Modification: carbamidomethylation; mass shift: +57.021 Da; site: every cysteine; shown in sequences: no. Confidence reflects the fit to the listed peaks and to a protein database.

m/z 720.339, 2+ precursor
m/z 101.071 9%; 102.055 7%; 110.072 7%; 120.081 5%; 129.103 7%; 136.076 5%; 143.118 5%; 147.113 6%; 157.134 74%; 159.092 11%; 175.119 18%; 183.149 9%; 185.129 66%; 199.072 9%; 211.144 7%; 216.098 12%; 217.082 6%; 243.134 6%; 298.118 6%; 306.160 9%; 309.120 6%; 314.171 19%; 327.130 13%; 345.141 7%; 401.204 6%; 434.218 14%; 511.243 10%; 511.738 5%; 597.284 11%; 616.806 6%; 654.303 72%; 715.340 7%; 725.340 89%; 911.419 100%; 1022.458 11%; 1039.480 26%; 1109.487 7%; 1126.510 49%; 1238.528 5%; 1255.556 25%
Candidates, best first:
1. ALESQWAGYQMR | 0.99
Mods: none | Formula: C63H94N18O19S | Share of listed intensity explained: 90% | Backbone bonds with an ion: 10 of 11 | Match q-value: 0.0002 | Protein: Uptake hydrogenase large subunit (EHO51_17480, A0A3G8MAN2) | Location: 482-493 | Precursor neutral mass: 1438.663 Da | Order not shown by the fragments: A1-L2
Peak labels:
m/z 101.071 9% [immonium Q]; 102.055 7% [immonium E]; 110.072 7% [n/a]; 120.081 5% [n/a]; 129.103 7% [n/a]; 136.076 5% [immonium Y]; 143.118 5% [n/a]; 147.113 6% [n/a]; 157.134 74% [a2]; 159.092 11% [immonium W]; 175.119 18% [y1]; 183.149 9% [n/a]; 185.129 66% [b2]; 199.072 9% [internal ES-H2O]; 211.144 7% [n/a]; 216.098 12% [internal SQ]; 217.082 6% [internal ES]; 243.134 6% [internal LE]; 298.118 6% [n/a]; 306.160 9% [y2]; 309.120 6% [n/a]; 314.171 19% [b3]; 327.130 13% [internal ESQ-H2O]; 345.141 7% [internal ESQ]; 401.204 6% [b4]; 434.218 14% [y3]; 511.243 10% [n/a]; 511.738 5% [n/a]; 597.284 11% [y4]; 616.806 6% [n/a]; 654.303 72% [y5]; 715.340 7% [b6]; 725.340 89% [y6]; 911.419 100% [y7]; 1022.458 11% [y8-NH3]; 1039.480 26% [y8]; 1109.487 7% [y9-NH3]; 1126.510 49% [y9]; 1238.528 5% [y10-NH3]; 1255.556 25% [y10]

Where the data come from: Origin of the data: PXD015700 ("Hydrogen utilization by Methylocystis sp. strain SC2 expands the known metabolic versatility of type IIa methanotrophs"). The sample analysed here came from Methylocystis hydrogenophila. Sample conditions: strain: SC2; material: cells. Proteins were subjected to digestion with trypsin. Run on Q Exactive.